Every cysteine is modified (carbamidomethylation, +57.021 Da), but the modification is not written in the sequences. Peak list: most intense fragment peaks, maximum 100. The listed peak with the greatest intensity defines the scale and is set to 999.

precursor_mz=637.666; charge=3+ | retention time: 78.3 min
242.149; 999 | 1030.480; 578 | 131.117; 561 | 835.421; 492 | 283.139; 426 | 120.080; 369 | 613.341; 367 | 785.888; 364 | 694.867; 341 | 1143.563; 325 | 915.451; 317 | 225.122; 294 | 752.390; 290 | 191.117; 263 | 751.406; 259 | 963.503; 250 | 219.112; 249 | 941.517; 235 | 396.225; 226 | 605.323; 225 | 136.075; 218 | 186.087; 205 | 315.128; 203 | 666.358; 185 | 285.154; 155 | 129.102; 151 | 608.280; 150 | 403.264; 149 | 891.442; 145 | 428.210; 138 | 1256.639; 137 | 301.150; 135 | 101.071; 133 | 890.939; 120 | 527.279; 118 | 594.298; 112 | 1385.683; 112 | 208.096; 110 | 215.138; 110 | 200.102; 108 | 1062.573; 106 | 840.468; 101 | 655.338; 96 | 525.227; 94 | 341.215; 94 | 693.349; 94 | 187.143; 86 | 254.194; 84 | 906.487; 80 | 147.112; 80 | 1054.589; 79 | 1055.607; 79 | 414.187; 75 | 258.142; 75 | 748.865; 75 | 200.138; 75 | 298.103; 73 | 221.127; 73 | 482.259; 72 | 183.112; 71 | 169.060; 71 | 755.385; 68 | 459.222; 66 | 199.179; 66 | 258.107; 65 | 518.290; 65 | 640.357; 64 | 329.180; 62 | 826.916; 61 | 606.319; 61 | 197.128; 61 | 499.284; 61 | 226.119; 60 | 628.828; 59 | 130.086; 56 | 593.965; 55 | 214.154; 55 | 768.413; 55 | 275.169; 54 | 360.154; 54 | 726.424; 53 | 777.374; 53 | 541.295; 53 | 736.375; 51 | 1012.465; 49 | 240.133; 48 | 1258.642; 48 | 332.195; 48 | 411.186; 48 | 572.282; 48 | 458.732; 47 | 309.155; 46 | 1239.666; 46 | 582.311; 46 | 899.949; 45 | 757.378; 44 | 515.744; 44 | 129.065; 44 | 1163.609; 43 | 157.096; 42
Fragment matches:
242.149,b2
1030.480,y8
835.421,y14++
120.080,imm F
785.888,y13++
1143.563,y9
915.451,y7
225.122,b2-NH3
752.390,y6
605.323,y5
136.075,imm Y
186.087,GQ internal
315.128,GQE internal
285.154,QVG internal
129.102,y1-H2O
403.264,y3
891.442,y15-NH3++ isotope
428.210,GQEL internal
1256.639,y10
101.071,imm Q
890.939,y15-NH3++
1385.683,y11
655.338,b6
341.215,b3
693.349,y11++
147.112,y1
258.142,y2-NH3
748.865,y12-NH3++
258.107,QE internal
518.290,y4
628.828,y10++
130.086,y1-NH3
214.154,a2
275.169,y2
777.374,y13-NH3++
1012.465,y8-H2O
572.282,y9++
757.378,y12++
515.744,y8++
157.096,VG internal
Likeliest peptide: LQVGQELIDYFSDKQK, very strong
Monoisotopic mass: 1909.9785 Da | Bond coverage: 14 of 15 | Source protein: CLIP-associating protein 1 (CLASP1, Q7Z460) | Species: Homo sapiens | Order not shown by the fragments: L1-Q2

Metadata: Sample source (organism): Homo sapiens. Sample details: extract: whole proteome; method: triplex SILAC (light/medium/heavy), basic reversed-phase fractionation, Q Exactive; silac mix: light lenalidomide 1 uM, medium lenalidomide 10 uM, heavy DMSO; fraction: 20. Digestion was done with trypsin. Fragmentation by HCD.